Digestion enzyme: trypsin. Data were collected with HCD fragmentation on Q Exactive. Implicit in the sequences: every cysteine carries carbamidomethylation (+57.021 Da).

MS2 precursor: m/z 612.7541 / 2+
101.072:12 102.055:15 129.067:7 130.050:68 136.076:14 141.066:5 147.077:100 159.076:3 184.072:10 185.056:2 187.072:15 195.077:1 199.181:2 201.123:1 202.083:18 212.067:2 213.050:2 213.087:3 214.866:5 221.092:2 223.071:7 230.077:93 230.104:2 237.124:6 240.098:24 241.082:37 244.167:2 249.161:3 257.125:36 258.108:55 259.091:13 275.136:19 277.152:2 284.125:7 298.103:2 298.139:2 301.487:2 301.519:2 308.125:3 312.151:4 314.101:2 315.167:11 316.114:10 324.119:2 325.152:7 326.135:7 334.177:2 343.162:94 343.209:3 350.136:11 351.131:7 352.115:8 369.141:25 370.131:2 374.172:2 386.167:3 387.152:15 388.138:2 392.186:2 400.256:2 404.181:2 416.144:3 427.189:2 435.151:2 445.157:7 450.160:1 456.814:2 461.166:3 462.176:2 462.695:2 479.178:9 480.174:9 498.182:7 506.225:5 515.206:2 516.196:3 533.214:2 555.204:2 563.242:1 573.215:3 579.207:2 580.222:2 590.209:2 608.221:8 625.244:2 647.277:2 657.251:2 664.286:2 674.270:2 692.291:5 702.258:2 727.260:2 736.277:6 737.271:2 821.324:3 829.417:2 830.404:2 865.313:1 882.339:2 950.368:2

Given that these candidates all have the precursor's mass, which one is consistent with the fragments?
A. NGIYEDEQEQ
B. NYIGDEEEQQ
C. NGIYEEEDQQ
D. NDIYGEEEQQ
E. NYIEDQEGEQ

Pick D, NDIYGEEEQQ.

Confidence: 99%
Fragment matches: Q immonium at 101.072, E immonium at 102.055, y1-H2O at 129.067, y1-NH3 at 130.050, Y immonium at 136.076, y1 at 147.077, int(GE-CO) at 159.076, int(GE) at 187.072, a2 at 202.083, b2-H2O at 212.067, b2-NH3 at 213.050, int(YG) at 221.092, b2 at 230.077, int(EE-H2O) at 241.082, int(IY-CO) at 249.161, y2-H2O at 257.125, y2-NH3 at 258.108, int(EE) at 259.091, y2 at 275.136, int(IY) at 277.152, int(GEE-H2O) at 298.103, a3 at 315.167, int(GEE) at 316.114, b3-H2O at 325.152, b3-NH3 at 326.135, int(IYG) at 334.177, b3 at 343.162, int(YGE) at 350.136, y3-H2O at 386.167, y3-NH3 at 387.152, int(EEE) at 388.138, y3 at 404.181, int(GEEE) at 445.157, int(YGEE) at 479.178, b4 at 506.225, y4-H2O at 515.206, y4-NH3 at 516.196, y4 at 533.214, b5 at 563.242, b6-H2O at 674.270, b6 at 692.291, y6-NH3 at 702.258, b7 at 821.324, y7-NH3 at 865.313, y7 at 882.339, b8 at 950.368